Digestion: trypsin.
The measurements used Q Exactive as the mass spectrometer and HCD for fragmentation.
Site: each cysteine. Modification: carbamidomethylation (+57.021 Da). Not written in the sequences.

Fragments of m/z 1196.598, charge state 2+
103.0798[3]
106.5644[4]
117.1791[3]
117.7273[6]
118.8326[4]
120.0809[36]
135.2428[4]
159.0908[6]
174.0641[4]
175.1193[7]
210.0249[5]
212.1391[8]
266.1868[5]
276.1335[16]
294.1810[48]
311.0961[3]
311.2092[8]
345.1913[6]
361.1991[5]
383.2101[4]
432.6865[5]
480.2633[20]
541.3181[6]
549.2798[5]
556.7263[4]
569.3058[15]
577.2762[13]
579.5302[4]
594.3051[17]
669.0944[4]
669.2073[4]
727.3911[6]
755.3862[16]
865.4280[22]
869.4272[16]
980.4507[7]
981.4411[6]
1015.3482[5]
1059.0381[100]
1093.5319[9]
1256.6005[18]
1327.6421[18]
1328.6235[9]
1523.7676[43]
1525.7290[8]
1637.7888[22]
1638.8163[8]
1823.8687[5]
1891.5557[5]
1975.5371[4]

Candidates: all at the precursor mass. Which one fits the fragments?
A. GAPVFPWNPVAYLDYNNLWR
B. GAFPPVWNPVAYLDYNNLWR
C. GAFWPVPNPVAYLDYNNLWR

B, which is GAFPPVWNPVAYLDYNNLWR.

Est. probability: 0.99
Ion assignments: 120.0809 imm(F), 159.0908 imm(W), 175.1193 y1, 276.1335 b3, 294.1810 internal-PPV, 361.1991 y2, 569.3058 b6, 594.3051 internal-PPVWN, 727.3911 a7, 755.3862 b7, 865.4280 y6, 869.4272 b8, 980.4507 y7, 1059.0381 y17^2, 1093.5319 y8, 1256.6005 y9, 1327.6421 y10, 1523.7676 y12, 1637.7888 y13, 1823.8687 y14